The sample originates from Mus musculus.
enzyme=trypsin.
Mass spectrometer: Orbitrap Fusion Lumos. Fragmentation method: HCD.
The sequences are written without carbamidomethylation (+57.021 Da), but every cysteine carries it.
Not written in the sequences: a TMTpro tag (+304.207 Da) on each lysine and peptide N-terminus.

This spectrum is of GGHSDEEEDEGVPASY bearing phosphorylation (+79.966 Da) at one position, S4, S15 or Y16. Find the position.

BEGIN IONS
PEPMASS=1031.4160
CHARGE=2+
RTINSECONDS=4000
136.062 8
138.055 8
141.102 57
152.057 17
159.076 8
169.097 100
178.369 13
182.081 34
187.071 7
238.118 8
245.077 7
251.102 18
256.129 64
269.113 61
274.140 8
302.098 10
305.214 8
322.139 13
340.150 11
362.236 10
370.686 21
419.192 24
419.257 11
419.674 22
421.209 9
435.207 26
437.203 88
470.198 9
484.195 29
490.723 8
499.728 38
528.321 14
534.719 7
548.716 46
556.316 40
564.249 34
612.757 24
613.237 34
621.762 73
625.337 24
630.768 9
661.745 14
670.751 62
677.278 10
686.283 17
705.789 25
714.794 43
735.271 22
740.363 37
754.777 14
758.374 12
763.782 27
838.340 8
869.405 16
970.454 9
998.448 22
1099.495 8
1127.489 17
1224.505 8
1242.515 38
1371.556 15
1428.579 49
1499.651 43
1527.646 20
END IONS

Placement on S4 fits y2 at 269.113, y4 at 437.203 and b9++ at 670.751; placement on S15 does not. On the basis of y2 at 269.113, y4 at 437.203 and b9++ at 670.751, the site that fits is S4, not Y16. Site = S4; peptide = GGHS[+79.9663]DEEEDEGVPASY.

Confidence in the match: very strong
Matched peaks:
| m/z | ion |
|---|---|
| 141.102 | PA-CO internal |
| 159.076 | AS internal |
| 169.097 | PA internal |
| 182.081 | y1 |
| 187.071 | EG internal |
| 238.118 | PAS-H2O internal |
| 245.077 | DE internal |
| 251.102 | y2-H2O |
| 256.129 | PAS internal |
| 269.113 | y2 |
| 302.098 | DEG internal |
| 305.214 | intact tag |
| 322.139 | y3-H2O |
| 340.150 | y3 |
| 362.236 | b1 |
| 419.192 | y4-H2O |
| 419.257 | b2 |
| 437.203 | y4 |
| 528.321 | a3 |
| 556.316 | b3 |
| 564.249 | b8-H3PO4++ |
| 613.237 | b8++ |
| 621.762 | b9-H3PO4++ |
| 625.337 | b4-H3PO4 |
| 661.745 | b9-H2O++ |
| 670.751 | b9++ |
| 686.283 | b10-H3PO4++ |
| 714.794 | b11-H3PO4++ |
| 735.271 | b10++ |
| 740.363 | b5-H3PO4 |
| 754.777 | b11-H2O++ |
| 763.782 | b11++ |
| 838.340 | b5 |
| 869.405 | b6-H3PO4 |
| 998.448 | b7-H3PO4 |
| 1127.489 | b8-H3PO4 |
| 1242.515 | b9-H3PO4 |
| 1371.556 | b10-H3PO4 |
| 1428.579 | b11-H3PO4 |
| 1527.646 | b12-H3PO4 |